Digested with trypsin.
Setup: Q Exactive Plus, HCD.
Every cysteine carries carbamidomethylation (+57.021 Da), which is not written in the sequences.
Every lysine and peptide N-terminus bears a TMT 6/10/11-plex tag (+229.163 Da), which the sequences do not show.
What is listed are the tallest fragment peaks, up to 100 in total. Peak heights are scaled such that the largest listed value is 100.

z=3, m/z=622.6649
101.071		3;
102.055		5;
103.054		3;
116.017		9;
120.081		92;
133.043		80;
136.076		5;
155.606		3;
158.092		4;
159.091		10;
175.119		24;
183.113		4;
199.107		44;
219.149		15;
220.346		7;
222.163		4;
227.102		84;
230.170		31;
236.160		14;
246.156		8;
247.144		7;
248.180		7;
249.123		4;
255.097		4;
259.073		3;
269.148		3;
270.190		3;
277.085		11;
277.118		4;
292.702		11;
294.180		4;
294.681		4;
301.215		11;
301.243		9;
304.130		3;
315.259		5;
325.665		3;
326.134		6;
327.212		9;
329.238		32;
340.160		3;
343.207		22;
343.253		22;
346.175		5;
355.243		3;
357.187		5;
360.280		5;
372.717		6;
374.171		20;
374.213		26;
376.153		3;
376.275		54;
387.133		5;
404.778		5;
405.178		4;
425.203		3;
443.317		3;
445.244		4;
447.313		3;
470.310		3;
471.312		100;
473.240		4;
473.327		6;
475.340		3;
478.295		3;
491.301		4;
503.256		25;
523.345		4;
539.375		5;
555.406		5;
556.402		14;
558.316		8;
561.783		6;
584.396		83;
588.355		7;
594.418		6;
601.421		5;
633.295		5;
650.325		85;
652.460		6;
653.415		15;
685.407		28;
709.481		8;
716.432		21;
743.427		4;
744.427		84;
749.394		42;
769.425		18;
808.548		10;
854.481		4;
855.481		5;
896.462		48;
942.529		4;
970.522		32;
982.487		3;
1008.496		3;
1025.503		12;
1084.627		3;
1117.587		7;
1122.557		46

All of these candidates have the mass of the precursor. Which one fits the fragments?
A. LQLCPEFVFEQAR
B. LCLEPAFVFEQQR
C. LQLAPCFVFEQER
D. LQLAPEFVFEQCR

Option A. b and y ions that find a matching peak: 17 for A, 2 for B, 4 for C and 4 for D.

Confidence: 99%
Fragment annotation: 175.119 (y1); 246.156 (y2); 374.213 (y3); 503.256 (y4); 650.325 (y5); 325.665 (y5^2); 749.394 (y6); 896.462 (y7); 1025.503 (y8); 1122.557 (y9); 561.783 (y9^2); 343.253 (b1); 471.312 (b2); 584.396 (b3); 744.427 (b4); 970.522 (b6); 1117.587 (b7); 158.092 (y1-NH3); 357.187 (y3-NH3); 633.295 (y5-NH3); 315.259 (a1); 443.317 (a2); 556.402 (a3); 716.432 (a4); 942.529 (a6); 199.107 (internal-PE-CO); 219.149 (internal-FV-CO); 227.102 (internal-PE); 247.144 (internal-FV); 249.123 (internal-EF-CO); 277.118 (internal-EF); 374.171 (internal-PEF); 387.133 (internal-CPE); 405.178 (internal-FEQ); 473.240 (internal-PEFV); 101.071 (immonium Q); 102.055 (immonium E); 120.081 (immonium F); 133.043 (immonium C(cam)); 230.170 (whole tag)
Probably co-isolated: LPVIGVM[Oxidation]EVPPDK, charge 3, m/z 623.37; its peaks: 376.275 (y1); 491.301 (y2); 539.375 (b3); 588.355 (y3); 652.460 (b4); 685.407 (y4); 709.481 (b5); 808.548 (b6); 1084.627 (b8)